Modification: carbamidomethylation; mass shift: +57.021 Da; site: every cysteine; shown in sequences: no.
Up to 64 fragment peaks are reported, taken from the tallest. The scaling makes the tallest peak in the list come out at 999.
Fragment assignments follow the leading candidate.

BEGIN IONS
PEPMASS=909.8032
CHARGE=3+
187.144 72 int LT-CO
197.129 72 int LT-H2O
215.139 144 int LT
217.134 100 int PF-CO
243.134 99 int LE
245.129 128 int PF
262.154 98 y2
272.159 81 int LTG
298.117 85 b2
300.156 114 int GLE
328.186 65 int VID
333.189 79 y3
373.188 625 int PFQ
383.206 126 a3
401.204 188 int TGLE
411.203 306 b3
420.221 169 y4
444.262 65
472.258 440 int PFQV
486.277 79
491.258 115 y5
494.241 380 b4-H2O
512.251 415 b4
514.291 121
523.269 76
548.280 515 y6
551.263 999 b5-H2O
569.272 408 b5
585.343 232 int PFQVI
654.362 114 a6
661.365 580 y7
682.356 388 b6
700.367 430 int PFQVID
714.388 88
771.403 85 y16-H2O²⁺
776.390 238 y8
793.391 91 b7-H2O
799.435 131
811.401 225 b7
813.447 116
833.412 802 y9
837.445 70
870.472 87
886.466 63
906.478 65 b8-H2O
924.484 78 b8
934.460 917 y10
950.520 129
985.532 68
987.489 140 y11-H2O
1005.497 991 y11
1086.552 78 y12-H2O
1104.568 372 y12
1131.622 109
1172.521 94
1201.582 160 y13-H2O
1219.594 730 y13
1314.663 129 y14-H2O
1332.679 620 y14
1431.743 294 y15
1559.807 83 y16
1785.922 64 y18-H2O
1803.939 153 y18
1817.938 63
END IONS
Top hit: (-17.03)-QWLTGLELPFQVIDVATGDLGASASR (99%)
Chemical formula: C123H191N31O39; Theoretical neutral mass: 2726.3915 Da; Precursor error: -1.4 ppm; Share of listed intensity explained: 91%; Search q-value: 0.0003; Taxon: Streptomyces rimosus; Stretches of unproven order: Q1-W2, P9-F10, S25-R26

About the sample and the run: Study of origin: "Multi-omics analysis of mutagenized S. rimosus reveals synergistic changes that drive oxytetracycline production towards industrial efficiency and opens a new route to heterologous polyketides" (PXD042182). Biological source: Streptomyces rimosus subsp. rimosus. The sample: material: cells. The proteins had been digested by trypsin. Data acquired on Q Exactive HF. Multiply charged fragments may be listed at their singly charged m/z, since the data were charge-deconvoluted.